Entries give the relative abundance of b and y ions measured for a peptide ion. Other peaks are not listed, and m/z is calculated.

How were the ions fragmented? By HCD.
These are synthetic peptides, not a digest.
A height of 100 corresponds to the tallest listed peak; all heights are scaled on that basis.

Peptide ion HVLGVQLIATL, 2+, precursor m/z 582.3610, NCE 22
132.102	32	y1
233.150	56	y2
374.229	41	b7 2+
430.771	79	b8 2+
466.290	100	b9 2+
516.814	57	b10 2+
747.451	51	b7
860.535	49	b8
931.572	69	b9

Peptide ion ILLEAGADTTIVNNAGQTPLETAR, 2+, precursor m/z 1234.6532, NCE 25
175.119	10	y1
227.175	20	b2
246.156	9	y2
340.259	7	b3
347.204	32	y3
469.302	13	b4
476.246	16	y4
540.339	7	b5
668.398	12	b7
686.383	100	y6
783.425	14	b8
787.431	50	y7
884.472	14	b9
915.489	7	y8
972.511	52	y9
985.520	16	b10
1043.548	14	y10
1065.027	12	y21 2+
1098.604	12	b11
1157.591	26	y11
1197.672	15	b12
1271.634	73	y12
1370.702	94	y13
1483.786	27	y14
1496.796	14	b15
1584.834	22	y15
1681.875	6	b17
1685.882	18	y16
1782.923	14	b18
1800.909	14	y17
1871.946	10	y18
1928.967	14	y19

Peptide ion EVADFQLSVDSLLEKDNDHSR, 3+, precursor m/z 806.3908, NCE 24
175.119	14	y1
229.118	35	b2
300.155	11	b3
372.157	5	y6 2+
399.210	9	y3
415.182	8	b4
562.251	7	b5
657.326	13	y11 2+
714.839	20	y12 2+
764.374	16	y13 2+
803.393	7	b7
807.890	97	y14 2+
864.432	100	y15 2+
871.402	6	y7
928.461	67	y16 2+
1001.995	50	y17 2+
1059.509	47	y18 2+
1078.511	8	b19 2+
1095.027	87	y19 2+
1313.644	6	y11

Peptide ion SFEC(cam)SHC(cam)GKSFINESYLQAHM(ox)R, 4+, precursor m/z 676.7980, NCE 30
175.119	28	y1
230.110	13	y3 2+
235.108	100	b2
265.629	11	y4 2+
322.154	28	y2
329.658	7	y5 2+
364.150	22	b3
386.200	24	y6 2+
459.213	45	y3
467.732	13	y7 2+
511.248	18	y8 2+
530.250	71	y4
547.213	12	b9 2+
575.769	13	y9 2+
590.729	11	b10 2+
632.791	36	y10 2+
652.973	11	y16 3+
658.309	92	y5
689.333	23	y11 2+
698.660	16	y17 3+
727.670	23	y18 3+
762.867	15	y12 2+
771.393	45	y6
777.827	11	b13 2+
781.014	49	y19 3+
795.013	10	b20 3+
806.383	27	y13 2+
824.028	73	y20 3+
842.348	33	b14 2+
885.864	36	b15 2+
934.456	25	y7
967.396	18	b16 2+
1021.488	21	y8

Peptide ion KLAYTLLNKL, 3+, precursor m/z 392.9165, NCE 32
132.102	39	y1
242.186	11	b2
260.197	100	y2
313.223	16	b3
374.240	56	y3
476.287	27	b4
487.324	55	y4
577.334	26	b5
600.408	32	y5

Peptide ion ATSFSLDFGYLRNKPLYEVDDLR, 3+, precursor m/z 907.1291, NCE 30
173.092	25	b2
175.119	28	y1
260.124	7	b3
288.203	100	y2
403.230	13	y3
560.288	16	y9 2+
617.325	7	y5
681.357	7	y11 2+
759.407	8	y12 2+
897.481	10	y14 2+
909.431	13	y7
925.992	26	y15 2+
999.526	63	y16 2+
1057.039	58	y17 2+
1113.581	37	y18 2+
1119.568	34	y9
1157.097	62	y19 2+
1230.632	27	y20 2+
1274.148	34	y21 2+

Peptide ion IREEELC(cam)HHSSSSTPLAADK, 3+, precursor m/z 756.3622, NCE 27
147.113	38	y1
262.140	46	y2
333.177	40	y3
600.796	90	y12 2+
602.780	60	b9 2+
614.351	21	y6
646.296	64	b10 2+
669.326	32	y13 2+
827.368	45	b14 2+
930.435	25	b7
932.436	30	b16 2+
967.955	41	b17 2+
976.495	59	y10
1003.473	30	b18 2+
1060.987	56	b19 2+
1063.527	100	y11
1067.494	71	b8

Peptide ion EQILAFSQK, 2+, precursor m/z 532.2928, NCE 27
147.113	5	y1
258.108	36	b2
275.171	5	y2
347.200	3	y6 2+
362.203	24	y3
371.193	10	b3
403.742	4	y7 2+
467.771	1	y8 2+
484.277	1	b4
509.272	49	y4
555.314	1	b5
580.309	100	y5
693.393	88	y6
702.382	1	b6
806.477	60	y7
934.536	1	y8

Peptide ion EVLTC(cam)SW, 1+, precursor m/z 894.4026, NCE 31
205.097	8	y1
229.118	31	b2
292.129	32	y2
342.202	31	b3
443.250	30	b4
452.160	88	y3
553.208	100	y4
603.281	12	b5
666.292	55	y5
690.313	16	b6

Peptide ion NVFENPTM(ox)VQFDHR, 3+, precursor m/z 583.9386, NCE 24
156.593	1	y2 2+
175.119	1	y1
214.119	22	b2
287.640	1	y4 2+
312.178	6	y2
351.670	1	y5 2+
361.187	4	b3
401.204	1	y6 2+
427.205	1	y3
474.721	1	y7 2+
490.230	1	b4
525.245	1	y8 2+
573.772	20	y9 2+
574.273	13	y4
604.273	1	b5
630.793	19	y10 2+
695.314	16	y11 2+
702.332	4	y5
768.849	100	y12 2+
801.400	3	y6
818.383	1	y13 2+
948.436	2	y7
949.408	1	b8
1049.483	1	y8
1146.536	4	y9
1260.579	1	y10

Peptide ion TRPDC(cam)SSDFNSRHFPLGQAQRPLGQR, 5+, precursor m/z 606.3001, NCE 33
175.119	5	y1
235.622	1	b4 2+
258.156	9	b2
285.672	1	y5 2+
315.637	4	b5 2+
359.153	3	b6 2+
360.199	2	y3
363.722	1	y6 2+
402.669	1	b7 2+
427.751	2	y7 2+
440.921	37	y12 3+
460.182	1	b8 2+
463.270	8	y8 2+
470.236	17	b4
489.944	5	y13 3+
520.892	7	b13 3+
527.299	7	y9 2+
555.810	75	y10 2+
569.915	7	b14 3+
570.336	7	y5
587.664	1	y15 3+
602.266	5	b15 3+
612.352	41	y11 2+
616.675	8	y16 3+
630.266	9	b5
639.960	1	b16 3+
654.689	19	y17 3+
660.878	100	y12 2+
701.654	1	b18 3+
703.712	28	y18 3+
712.305	21	b12 2+
717.298	6	b6
734.413	4	y13 2+
742.054	24	y19 3+
771.065	26	y20 3+
780.834	41	b13 2+
800.076	11	y21 3+
802.942	3	y14 2+
804.331	2	b7
854.368	18	b14 2+
891.761	2	y23 3+
919.357	11	b8